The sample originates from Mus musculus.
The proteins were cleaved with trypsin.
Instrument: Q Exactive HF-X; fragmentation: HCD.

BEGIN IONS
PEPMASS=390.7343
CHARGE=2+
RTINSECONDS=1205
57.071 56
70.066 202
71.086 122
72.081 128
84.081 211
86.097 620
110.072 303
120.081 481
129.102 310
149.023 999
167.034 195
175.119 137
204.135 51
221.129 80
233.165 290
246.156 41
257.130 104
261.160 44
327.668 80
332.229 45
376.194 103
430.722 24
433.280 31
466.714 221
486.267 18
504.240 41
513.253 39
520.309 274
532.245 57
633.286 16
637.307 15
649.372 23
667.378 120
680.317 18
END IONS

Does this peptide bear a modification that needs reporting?
No.

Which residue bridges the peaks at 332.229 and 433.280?
The difference is 101.051, which corresponds to threonine (T), residue mass 101.048.

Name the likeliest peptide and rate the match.
LFSTKGK
Conf.: 99%

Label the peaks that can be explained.
y2 (204.135) | y3 (332.229) | y4 (433.280) | y5 (520.309) | y6 (667.378) | b2 (261.160) | y1-H2O (129.102) | y6-H2O (649.372) | a2 (233.165) | immonium K-NH3 (84.081) | immonium L/I (86.097) | immonium F (120.081)

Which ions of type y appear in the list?
y2, y3, y4, y5 and y6.

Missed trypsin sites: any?
n = 1; after K5.

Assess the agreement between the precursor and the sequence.
Error in ppm: -0.1 (calculated m/z 390.7343).